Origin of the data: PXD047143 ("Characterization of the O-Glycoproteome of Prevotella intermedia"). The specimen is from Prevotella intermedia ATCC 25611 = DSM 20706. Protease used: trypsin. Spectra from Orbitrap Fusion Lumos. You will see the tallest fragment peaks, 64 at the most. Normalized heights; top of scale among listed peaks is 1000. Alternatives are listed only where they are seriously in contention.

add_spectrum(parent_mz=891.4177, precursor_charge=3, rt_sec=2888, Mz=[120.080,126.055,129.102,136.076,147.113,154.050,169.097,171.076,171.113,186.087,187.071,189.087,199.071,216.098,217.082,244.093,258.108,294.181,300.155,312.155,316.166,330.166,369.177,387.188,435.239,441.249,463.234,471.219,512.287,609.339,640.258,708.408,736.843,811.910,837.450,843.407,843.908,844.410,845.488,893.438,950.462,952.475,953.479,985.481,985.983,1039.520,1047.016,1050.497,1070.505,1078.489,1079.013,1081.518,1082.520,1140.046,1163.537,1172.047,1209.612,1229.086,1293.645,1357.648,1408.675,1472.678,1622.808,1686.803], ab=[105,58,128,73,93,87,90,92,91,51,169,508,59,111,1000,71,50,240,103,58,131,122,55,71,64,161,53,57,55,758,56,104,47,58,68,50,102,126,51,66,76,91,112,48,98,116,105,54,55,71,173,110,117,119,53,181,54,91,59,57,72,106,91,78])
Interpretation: SELGEGEAN(deam)VTLDM(ox)KEDEVPAFFK - 35%; else something else - 65%
Annotated peaks: 120.080 -> imm(F), 129.102 -> y1-H2O, 147.113 -> y1, 169.097 -> internal PA, 171.113 -> internal LG, 187.071 -> internal GE, 189.087 -> a2, 199.071 -> b2-H2O, 217.082 -> b2, 244.093 -> internal GEG, 258.108 -> internal GEA, 294.181 -> y2, 300.155 -> internal ELG, 312.155 -> b3-H2O, 316.166 -> internal PAF, 330.166 -> b3, 369.177 -> b4-H2O, 387.188 -> b4, 441.249 -> y3, 463.234 -> internal PAFF, 512.287 -> y4, 609.339 -> y5, 708.408 -> y6, 837.450 -> y7, 843.407 -> y14++, 843.908 -> y14++ isotope, 844.410 -> y14++ 2nd isotope, 950.462 -> y16++, 952.475 -> y8, 985.983 -> y17++, 1050.497 -> y18++, 1079.013 -> y19++, 1081.518 -> y9, 1082.520 -> y9 isotope, 1140.046 -> y21-CH4SO++, 1172.047 -> y21++, 1209.612 -> y10